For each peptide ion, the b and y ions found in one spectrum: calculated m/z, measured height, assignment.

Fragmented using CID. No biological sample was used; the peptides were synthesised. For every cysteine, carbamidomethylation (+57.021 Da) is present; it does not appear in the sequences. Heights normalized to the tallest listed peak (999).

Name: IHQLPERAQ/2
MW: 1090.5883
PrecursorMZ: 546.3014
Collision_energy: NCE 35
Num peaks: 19
251.150 589 b(2)
252.132 50 y(4) 2+
295.176 30 b(5) 2+
300.659 20 y(5) 2+
357.201 10 y(6) 2+
374.215 30 y(3)
379.209 390 b(3)
421.230 20 y(7) 2+
437.748 70 b(7) 2+
473.267 270 b(8) 2+
489.759 410 y(8) 2+
492.293 420 b(4)
503.257 60 y(4)
600.310 769 y(5)
713.394 480 y(6)
718.388 30 b(6)
841.453 999 y(7)
874.489 30 b(7)
945.526 110 b(8)

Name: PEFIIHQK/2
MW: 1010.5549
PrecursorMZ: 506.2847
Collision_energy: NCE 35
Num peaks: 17
147.113 20 y(1)
227.103 230 b(2)
275.171 80 y(2)
369.203 30 b(6) 2+
374.171 210 b(3)
393.237 50 y(6) 2+
412.230 170 y(3)
433.232 80 b(7) 2+
457.758 70 y(7) 2+
487.255 240 b(4)
525.314 250 y(4)
600.339 100 b(5)
638.398 220 y(5)
737.398 280 b(6)
785.467 999 y(6)
865.457 120 b(7)
914.509 120 y(7)

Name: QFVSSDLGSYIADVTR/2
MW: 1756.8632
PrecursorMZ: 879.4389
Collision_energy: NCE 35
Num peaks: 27
276.167 272 y(2)
375.235 424 y(3)
490.262 151 y(4)
547.796 91 y(10) 2+
549.267 30 b(5)
561.299 333 y(5)
605.309 91 y(11) 2+
648.825 121 y(12) 2+
664.294 61 b(6)
674.383 212 y(6)
692.341 272 y(13) 2+
741.875 999 y(14) 2+
777.378 91 b(7)
815.410 394 y(15) 2+
834.399 212 b(8)
837.446 182 y(7)
921.431 91 b(9)
924.479 303 y(8)
981.500 575 y(9)
1084.495 61 b(10)
1094.584 212 y(10)
1209.611 151 y(11)
1268.616 30 b(12)
1296.643 151 y(12)
1383.675 454 y(13)
1482.743 726 y(14)
1583.759 424 b(15)

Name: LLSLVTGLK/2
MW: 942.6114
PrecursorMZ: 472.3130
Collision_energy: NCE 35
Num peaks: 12
227.175 290 b(2)
314.207 40 b(3)
317.218 30 y(3)
418.266 50 y(4)
427.292 20 b(4)
517.334 100 y(5)
526.360 20 b(5)
627.408 10 b(6)
630.419 60 y(6)
717.451 999 y(7)
797.513 20 b(8)
830.535 30 y(8)

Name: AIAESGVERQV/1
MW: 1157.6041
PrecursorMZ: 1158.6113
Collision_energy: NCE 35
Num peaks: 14
385.208 32 b(4)
402.246 159 y(3)
529.262 48 b(6)
531.289 16 y(4)
628.330 48 b(7)
630.357 32 y(5)
687.378 79 y(6)
757.373 95 b(8)
774.410 999 y(7)
903.453 63 y(8)
913.474 619 b(9)
974.490 48 y(9)
1041.532 254 b(10)
1087.574 32 y(10)